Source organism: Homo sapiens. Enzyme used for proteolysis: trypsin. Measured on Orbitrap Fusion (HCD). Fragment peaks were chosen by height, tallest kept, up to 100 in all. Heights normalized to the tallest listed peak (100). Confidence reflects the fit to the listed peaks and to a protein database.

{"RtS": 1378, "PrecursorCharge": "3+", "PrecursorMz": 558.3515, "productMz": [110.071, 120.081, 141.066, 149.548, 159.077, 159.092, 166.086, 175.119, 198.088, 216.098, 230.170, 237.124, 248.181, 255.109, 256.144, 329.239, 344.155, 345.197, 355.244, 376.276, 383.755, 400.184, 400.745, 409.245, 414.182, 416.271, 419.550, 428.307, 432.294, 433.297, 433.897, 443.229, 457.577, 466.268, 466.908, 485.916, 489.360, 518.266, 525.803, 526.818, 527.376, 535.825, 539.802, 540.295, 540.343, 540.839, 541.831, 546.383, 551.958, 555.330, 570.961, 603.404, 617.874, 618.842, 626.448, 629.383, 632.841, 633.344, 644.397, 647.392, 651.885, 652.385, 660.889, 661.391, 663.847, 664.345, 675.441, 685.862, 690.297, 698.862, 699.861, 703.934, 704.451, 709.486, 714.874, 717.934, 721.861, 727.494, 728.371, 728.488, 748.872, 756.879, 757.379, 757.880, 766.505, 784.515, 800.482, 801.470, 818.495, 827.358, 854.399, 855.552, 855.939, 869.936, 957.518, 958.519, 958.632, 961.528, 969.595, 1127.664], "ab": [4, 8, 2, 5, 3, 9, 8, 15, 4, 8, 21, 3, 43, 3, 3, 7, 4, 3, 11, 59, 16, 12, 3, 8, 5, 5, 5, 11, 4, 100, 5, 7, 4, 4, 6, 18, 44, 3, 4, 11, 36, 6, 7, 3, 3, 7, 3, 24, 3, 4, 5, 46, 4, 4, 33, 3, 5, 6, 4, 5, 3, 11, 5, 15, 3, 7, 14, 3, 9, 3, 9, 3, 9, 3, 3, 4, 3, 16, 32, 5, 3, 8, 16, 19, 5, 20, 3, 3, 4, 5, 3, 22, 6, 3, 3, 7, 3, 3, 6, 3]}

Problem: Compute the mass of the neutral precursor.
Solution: 1672.033 Da, which is the difference m/z − 1.00728 multiplied by 3.

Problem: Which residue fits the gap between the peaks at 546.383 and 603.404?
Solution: For a gap of 57.021, the match is glycine (G), with residue mass 57.021.

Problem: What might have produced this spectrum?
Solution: (+229.16)-VVVVTGANTGIGK(+229.16)
Confidence in the match: very high

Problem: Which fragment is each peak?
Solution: 376.276 (y1 +K(+229.16)), 433.297 (y2 +G), 546.383 (y3 +I), 603.404 (y4 +G), 704.451 (y5 +T), 818.495 (y6 +N), 329.239 (b1 +(+229.16)-V), 428.307 (b2 +V), 527.376 (b3 +V), 626.448 (b4 +V), 727.494 (b5 +T), 784.515 (b6 +G), 855.552 (b7 +A), 969.595 (b8 +N), 1127.664 (b10 +TG), 416.271 (y2-NH3), 800.482 (y6-H2O), 801.470 (y6-NH3), 400.745 (y6-H2O²⁺), 709.486 (b5-H2O), 766.505 (b6-H2O), 141.066 (internal-TG-H2O), 159.077 (internal-TG), 198.088 (internal-NT-H2O), 216.098 (internal-NT), 344.155 (internal-TGAN), 230.170 (cleaved tag)

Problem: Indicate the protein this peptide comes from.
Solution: Retinol dehydrogenase 11 (RDH11, Q8TC12), residues 43 to 55.